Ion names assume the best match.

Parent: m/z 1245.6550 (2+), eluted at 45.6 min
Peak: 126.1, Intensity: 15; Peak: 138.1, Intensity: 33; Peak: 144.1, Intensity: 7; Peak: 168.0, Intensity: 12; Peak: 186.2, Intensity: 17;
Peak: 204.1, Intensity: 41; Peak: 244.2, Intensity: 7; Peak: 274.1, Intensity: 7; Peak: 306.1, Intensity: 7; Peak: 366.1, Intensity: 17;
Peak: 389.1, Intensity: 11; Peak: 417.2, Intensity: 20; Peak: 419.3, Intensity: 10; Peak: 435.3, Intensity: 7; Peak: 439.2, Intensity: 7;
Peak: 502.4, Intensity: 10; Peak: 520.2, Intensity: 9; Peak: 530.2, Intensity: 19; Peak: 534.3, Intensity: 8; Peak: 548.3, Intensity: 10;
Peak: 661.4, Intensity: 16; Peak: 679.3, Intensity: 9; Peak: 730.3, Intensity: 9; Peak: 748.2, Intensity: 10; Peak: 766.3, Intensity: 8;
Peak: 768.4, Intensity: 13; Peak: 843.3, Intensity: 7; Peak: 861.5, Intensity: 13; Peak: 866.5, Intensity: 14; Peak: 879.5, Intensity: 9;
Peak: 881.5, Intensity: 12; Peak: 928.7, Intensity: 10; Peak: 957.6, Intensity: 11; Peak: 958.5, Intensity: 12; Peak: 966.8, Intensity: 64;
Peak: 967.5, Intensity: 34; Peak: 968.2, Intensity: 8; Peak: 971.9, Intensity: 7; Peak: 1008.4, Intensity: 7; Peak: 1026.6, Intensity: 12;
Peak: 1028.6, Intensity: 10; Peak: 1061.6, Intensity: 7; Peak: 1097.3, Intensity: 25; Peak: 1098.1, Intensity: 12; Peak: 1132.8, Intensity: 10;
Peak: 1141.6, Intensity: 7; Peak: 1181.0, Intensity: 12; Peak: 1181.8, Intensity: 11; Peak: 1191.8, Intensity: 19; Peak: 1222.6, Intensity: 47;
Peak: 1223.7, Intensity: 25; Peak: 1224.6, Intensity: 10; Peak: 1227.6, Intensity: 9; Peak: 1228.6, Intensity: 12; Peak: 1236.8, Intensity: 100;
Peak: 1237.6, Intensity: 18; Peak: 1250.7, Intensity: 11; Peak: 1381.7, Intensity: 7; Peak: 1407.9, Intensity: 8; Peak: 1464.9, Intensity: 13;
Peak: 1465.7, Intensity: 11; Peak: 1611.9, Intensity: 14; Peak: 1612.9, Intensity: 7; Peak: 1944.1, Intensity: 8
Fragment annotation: 244.2 y2-H2O | 417.2 b4-H2O | 435.3 b4 | 520.2 a5 | 530.2 b5-H2O | 548.3 b5 | 661.4 b6-H2O | 679.3 b6 | 766.3 b7 | 768.4 y7 | 861.5 b8-H2O | 879.5 b8 | 881.5 y8 | 971.9 y18++ | 1008.4 b9-H2O | 1026.6 b9 | 1028.6 y19++ | 1097.3 y20++ | 1132.8 y21++ | 1181.0 y22++ | 1222.6 y11 | 1223.7 y11 isotope | 1236.8 parent-H2O++ | 1250.7 b12-H2O | 1407.9 y13 | 1464.9 y14 | 1465.7 y14 isotope | 1611.9 y15 | 1612.9 y15 isotope
Likeliest peptide: EPAHLMSLFGGKPMIIYKGGTSR, probability 0.99
Modified residues: none | Precursor error: +1.3 ppm | Explained intensity: 48% | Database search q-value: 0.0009 | Protein match: Gelsolin (GSN, P06396) | Location: 531-553 | Protein's organism: Homo sapiens | Precursor neutral mass: 2489.295 Da

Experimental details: Taxonomy: Homo sapiens. Experimental condition: material: cerebrospinal fluid; clinical group: non-pregnant. Proteolysis: trypsin. Measured on Orbitrap Fusion Lumos (HCD). Fragment tolerance: 0.5 m/z.